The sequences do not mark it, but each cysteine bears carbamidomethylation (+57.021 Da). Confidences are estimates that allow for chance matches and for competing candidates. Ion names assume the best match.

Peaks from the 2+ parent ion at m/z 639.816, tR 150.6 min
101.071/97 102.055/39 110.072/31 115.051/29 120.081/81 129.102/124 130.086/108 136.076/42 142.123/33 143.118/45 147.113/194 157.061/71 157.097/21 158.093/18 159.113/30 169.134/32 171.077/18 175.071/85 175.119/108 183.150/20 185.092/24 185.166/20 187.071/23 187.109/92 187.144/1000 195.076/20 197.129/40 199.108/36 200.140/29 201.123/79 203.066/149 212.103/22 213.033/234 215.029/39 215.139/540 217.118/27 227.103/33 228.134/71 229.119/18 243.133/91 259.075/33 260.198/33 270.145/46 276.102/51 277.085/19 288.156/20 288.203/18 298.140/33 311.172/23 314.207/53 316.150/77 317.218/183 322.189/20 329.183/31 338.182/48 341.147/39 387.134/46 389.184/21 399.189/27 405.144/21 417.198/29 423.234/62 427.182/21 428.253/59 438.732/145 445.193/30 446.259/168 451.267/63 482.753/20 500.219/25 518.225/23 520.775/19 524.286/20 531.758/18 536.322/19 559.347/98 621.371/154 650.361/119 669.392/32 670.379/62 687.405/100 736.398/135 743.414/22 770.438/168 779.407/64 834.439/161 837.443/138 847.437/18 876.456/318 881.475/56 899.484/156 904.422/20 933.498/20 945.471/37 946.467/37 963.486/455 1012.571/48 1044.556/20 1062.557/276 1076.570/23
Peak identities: y1 (147.113), y2 (260.198), y3 (317.218), y4 (446.259), y5 (559.347), y6 (687.405), y7 (834.439), y8 (963.486), y9 (1076.570), b2 (203.066), b3 (316.150), b4 (445.193), y1-H2O (129.102), y1-NH3 (130.086), y4-H2O (428.253), y6-H2O (669.392), y6-NH3 (670.379), y7-CH4SO (770.438), y8-CH4SO (899.484), y8-H2O (945.471), y8-NH3 (946.467), y9-CH4SO (1012.571), b3-H2O (298.140), b4-H2O (427.182), a2 (175.071), a3 (288.156), a4 (417.198), internal EM[+15.9949]Q-H2O (387.134), internal M[+15.9949]QI (389.184), internal EM[+15.9949]Q (405.144), internal LEM[+15.9949]Q (518.225), imm(Q) (101.071), imm(E) (102.055)
Best hit: SDLEM[+15.9949]QIEGLK (very strong)
PTMs: oxidation on M5
Molecular formula: C53H91N13O21S
Calculated mass: 1277.6173 Da
Backbone bonds with an ion: 9 of 10
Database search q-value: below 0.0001
Probable co-eluting peptide: TIVSPENITFR [z=2] - y1 (175.119), b2 (215.139), b3 (314.207), y2 (322.189), y3 (423.234), y4 (536.322), y5 (650.361), y6 (779.407), y7 (876.456), y9 (1062.557)

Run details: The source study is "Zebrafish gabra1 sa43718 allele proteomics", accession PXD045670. Organism: Danio rerio. The proteins were cleaved with trypsin. MS/MS acquired on Q Exactive.